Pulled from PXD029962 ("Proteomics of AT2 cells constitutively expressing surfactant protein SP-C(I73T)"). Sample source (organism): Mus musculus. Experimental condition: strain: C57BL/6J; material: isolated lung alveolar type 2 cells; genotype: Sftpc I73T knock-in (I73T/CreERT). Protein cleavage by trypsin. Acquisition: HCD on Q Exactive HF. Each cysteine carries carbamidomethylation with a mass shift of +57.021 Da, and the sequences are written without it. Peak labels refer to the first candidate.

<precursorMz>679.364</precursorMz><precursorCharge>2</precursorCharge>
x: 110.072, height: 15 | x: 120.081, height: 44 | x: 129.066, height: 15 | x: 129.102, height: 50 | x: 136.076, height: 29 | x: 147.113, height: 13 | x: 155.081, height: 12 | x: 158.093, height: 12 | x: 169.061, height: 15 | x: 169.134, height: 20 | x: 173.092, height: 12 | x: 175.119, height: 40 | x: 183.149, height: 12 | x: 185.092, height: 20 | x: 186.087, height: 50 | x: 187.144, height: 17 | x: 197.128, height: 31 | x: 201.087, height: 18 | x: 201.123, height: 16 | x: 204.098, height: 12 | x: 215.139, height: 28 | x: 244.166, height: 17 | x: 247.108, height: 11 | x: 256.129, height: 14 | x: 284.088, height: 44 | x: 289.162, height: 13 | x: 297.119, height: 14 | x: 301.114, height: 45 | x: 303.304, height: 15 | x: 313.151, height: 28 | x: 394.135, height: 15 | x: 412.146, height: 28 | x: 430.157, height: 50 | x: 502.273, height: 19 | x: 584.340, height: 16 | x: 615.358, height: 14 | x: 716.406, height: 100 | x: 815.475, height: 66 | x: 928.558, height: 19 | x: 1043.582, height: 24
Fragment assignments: 158.093 y1-NH3 | 169.061 b2-H2O | 175.119 y1 | 186.087 int(GQ) | 187.144 int(TL-CO) | 197.128 int(TL-H2O) | 201.123 int(VT) | 215.139 int(TL) | 289.162 y3 | 297.119 b3-H2O | 301.114 int(GQD) | 412.146 b4-H2O | 430.157 b4 | 502.273 y5 | 615.358 y6 | 716.406 y7 | 815.475 y8 | 928.558 y9 | 1043.582 y10
Possible peptides:
1. [Acetyl]-SGQDLVTLNVGGR (90%)
Modifications: acetylation on the N-terminus
Elemental formula: C56H96N18O21
Calculated monoisotopic mass: 1356.6997 Da
Share of listed intensity explained: 58%
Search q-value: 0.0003
Protein: Potassium channel regulatory protein (Kcnrg, Q2TUM3)
Position in protein: 2-14
Taxon: Mus musculus
Measured neutral mass: 1356.713 Da
Order taken from the database: S1-Q3, N9-V10